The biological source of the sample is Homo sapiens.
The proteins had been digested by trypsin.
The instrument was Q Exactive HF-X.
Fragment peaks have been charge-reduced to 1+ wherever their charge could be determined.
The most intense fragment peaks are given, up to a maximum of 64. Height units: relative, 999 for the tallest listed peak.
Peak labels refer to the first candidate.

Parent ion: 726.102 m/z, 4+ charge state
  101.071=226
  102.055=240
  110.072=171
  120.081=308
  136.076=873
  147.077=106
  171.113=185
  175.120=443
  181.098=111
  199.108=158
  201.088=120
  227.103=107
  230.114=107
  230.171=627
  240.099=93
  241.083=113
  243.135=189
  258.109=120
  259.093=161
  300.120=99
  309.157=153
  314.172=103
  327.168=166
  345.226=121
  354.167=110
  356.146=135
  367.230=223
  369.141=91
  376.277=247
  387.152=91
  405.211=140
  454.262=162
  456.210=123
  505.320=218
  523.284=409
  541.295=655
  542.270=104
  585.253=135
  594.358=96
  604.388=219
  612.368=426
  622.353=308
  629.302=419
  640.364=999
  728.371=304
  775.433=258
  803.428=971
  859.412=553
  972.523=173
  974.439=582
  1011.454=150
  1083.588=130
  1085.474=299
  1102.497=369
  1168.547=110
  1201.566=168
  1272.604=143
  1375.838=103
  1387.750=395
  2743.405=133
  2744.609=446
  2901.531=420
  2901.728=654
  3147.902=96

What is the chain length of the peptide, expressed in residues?
23 residues.

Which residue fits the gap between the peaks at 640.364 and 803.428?
The gap comes to 163.064. The residue that fits is tyrosine (Y), residue mass 163.063.

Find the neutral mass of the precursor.
(m/z − 1.00728) × 4 = 2900.379 Da.

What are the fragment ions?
{"y1": 175.120, "y3": 405.211, "y4": 542.270, "y5": 629.302, "y6": 728.371, "y7": 859.412, "y8": 974.439, "y9": 1102.497, "y10": 1201.566, "y11": 1272.604, "b1": 367.230, "b2": 454.262, "b3": 541.295, "b4": 640.364, "b5": 803.428, "y9-17": 1085.474, "b3-18": 523.284, "b4-18": 622.353, "a4": 612.368, "a5": 775.433, "AV internal": 171.113, "PT-18 internal": 181.098, "PT internal": 199.108, "EA internal": 201.088, "TQ internal": 230.114, "QE-18 internal": 240.099, "EE-18 internal": 241.083, "EL internal": 243.135, "QE internal": 258.109, "EE internal": 259.093, "PTQ-18 internal": 309.157, "LEA internal": 314.172, "PTQ internal": 327.168, "QEE-18 internal": 369.141, "QEE internal": 387.152, "PTQE internal": 456.210, "PTQEE internal": 585.253, "imm. Q": 101.071, "imm. E": 102.055, "imm. H": 110.072, "imm. Y": 136.076, "whole tag": 230.171}

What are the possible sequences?
1. [TMT6plex]-HSSVYPTQEELEAVQN[Deamidated]MVSHTER - 99%